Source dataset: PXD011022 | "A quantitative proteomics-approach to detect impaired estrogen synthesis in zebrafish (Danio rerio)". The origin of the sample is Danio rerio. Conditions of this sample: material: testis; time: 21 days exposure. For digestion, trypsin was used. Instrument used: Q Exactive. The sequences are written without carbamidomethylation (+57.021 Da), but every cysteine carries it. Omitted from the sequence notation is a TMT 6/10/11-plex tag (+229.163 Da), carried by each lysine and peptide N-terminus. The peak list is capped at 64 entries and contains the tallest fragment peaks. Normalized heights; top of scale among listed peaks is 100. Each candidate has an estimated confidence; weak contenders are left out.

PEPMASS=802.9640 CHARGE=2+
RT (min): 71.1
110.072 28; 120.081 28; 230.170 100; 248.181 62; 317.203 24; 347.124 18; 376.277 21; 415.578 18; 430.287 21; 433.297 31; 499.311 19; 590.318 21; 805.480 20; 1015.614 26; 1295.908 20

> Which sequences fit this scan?
SLCPISWVGK (99%)

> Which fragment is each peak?
230.170 whole tag; 317.203 b1; 376.277 y1; 430.287 b2; 433.297 y2; 499.311 y7-H2O²⁺; 590.318 b3; 805.480 y5; 1015.614 y7